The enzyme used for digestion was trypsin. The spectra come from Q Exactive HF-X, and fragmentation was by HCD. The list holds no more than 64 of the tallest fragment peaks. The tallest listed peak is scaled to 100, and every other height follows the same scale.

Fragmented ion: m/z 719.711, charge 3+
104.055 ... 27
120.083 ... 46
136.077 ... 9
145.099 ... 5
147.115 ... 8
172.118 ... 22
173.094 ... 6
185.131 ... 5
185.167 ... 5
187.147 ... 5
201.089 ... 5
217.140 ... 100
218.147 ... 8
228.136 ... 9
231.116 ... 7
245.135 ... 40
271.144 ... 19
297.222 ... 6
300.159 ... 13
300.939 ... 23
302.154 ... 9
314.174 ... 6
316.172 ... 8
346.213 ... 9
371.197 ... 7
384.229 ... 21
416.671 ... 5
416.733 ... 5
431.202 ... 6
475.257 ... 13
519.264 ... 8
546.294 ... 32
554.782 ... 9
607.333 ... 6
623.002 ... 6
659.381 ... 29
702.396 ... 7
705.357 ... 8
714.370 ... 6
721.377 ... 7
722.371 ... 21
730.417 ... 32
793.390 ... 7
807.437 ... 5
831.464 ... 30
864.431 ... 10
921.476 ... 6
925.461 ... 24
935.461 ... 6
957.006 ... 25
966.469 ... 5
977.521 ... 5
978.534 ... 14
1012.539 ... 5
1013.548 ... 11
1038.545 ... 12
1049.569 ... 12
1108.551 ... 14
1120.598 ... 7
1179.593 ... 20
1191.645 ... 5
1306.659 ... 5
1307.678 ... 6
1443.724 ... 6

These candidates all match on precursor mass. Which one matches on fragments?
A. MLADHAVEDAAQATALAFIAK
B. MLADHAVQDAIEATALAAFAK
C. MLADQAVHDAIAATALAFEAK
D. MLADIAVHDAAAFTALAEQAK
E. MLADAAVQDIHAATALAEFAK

Best fit: D
b and y ions matched in the spectrum: 8 for A, 9 for B, 8 for C, 26 for D and 8 for E.

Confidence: good
Explained peaks: y1+ (147.115), y2+ (218.147), y3+ (346.213), y4+ (475.257), y5+ (546.294), y6+ (659.381), y7+ (730.417), y8+ (831.464), y9+ (978.534), y10+ (1049.569), y11+ (1120.598), y12+ (1191.645), y13+ (1306.659), y14+ (1443.724), y14++ (722.371), y16++ (807.437), y18++ (921.476), y19++ (957.006), y20++ (1013.548), b2+ (245.135), b3+ (316.172), b4+ (431.202), b9+ (966.469), b10++ (519.264), b11+ (1108.551), b11++ (554.782), b12+ (1179.593), b14++ (714.370), b14-H2O++ (705.357), a2+ (217.140), int. TA-CO (145.099), int. TA (173.094), int. LA (185.131), int. AE (201.089), int. LAD (300.159), int. LAE (314.174), int. ADIA (371.197), imm(M) (104.055), imm(F) (120.083)